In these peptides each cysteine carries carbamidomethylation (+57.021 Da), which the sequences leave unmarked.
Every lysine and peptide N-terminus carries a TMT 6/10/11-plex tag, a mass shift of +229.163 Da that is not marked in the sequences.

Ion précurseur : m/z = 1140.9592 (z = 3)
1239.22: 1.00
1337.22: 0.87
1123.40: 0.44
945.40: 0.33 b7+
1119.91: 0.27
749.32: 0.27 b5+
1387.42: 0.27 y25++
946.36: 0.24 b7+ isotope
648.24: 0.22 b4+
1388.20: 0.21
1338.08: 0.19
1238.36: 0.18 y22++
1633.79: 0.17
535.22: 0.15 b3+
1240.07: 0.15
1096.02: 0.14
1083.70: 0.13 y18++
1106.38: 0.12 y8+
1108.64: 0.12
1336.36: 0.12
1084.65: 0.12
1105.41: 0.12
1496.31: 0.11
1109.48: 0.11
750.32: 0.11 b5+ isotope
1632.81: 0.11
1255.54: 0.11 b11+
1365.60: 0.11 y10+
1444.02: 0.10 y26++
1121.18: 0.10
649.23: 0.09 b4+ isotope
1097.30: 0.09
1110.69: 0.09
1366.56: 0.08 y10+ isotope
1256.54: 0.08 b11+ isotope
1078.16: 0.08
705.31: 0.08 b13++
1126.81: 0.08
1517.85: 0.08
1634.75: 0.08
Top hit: ASFITPVPGGVGPMTVAMLMQSTVESAKR
Est. probability: 0.90
Elemental formula: C145[13C]8H256N36[15N]2O43S3; Share of listed intensity explained: 36%; Bond coverage: 8 of 28; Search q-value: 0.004; From protein: C-1-tetrahydrofolate synthase, cytoplasmic (MTHFD1, P11586); Protein positions: 265-293; Taxon: Homo sapiens; Measured neutral mass: 3419.856 Da

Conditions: The sample analysed here came from Homo sapiens. The digesting enzyme was trypsin. Acquired on Orbitrap Fusion Lumos with CID. Fragment m/z values are accurate only to about 0.5.